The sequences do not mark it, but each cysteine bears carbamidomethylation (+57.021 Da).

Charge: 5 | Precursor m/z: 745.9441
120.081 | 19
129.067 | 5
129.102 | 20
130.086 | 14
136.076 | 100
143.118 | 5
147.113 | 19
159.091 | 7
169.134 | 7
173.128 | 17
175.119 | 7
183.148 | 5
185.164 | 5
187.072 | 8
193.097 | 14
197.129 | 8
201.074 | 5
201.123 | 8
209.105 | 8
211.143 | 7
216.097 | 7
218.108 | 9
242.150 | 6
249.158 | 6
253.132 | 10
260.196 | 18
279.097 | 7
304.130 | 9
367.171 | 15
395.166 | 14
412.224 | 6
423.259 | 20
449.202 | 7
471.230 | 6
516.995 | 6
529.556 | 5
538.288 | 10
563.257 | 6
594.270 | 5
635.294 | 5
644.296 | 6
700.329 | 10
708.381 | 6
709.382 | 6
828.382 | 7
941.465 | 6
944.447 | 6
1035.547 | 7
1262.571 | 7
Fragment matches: {"y_1": 147.113, "y_2": 260.196, "y_3": 423.259, "y_4": 538.288, "y_6": 708.381, "y_16^2+": 944.447, "b_2": 187.072, "b_4": 395.166, "b_6": 563.257, "b_7": 700.329, "b_8": 828.382, "b_9": 941.465, "b_9^2+": 471.230, "b_12^2+": 644.296, "y_1-H2O": 129.102, "y_1-NH3": 130.086, "b_12-H2O^2+": 635.294, "a_4": 367.171, "int(TV-CO)": 173.128, "int(TV)": 201.123, "int(AH)": 209.105, "int(NT)": 216.097, "int(QL)": 242.150, "int(DY)": 279.097, "int(YGLD)": 449.202, "Imm-F": 120.081, "Imm-Y": 136.076}
Suggested sequence: GEAHPAHQLMNTMGYTVGNFGNHEFNYGLDYLK
Probability: 90%
Chemical formula: C166H237N45O50S2 | Calculated mass: 3724.6827 Da | Error: +0.4 ppm | Intensity explained: 71% | Backbone bonds with an ion: 13 of 32 | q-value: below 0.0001 | Neutral mass: 3724.684 Da | Residues whose order the peaks leave open: G1-E2, A3-H4, P5-A6, M10-T12, M13-V17, G18-Y27, G28-L29

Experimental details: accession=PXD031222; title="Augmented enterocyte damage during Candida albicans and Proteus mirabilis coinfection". The study covers Candida albicans and Proteus mirabilis HI4320. Recorded for this sample: strain: HI4320; medium: KBM cell culture medium; treatment: none (unconditioned medium); time: 5 h. Digestion enzyme: trypsin. Acquisition instrument: Q Exactive HF.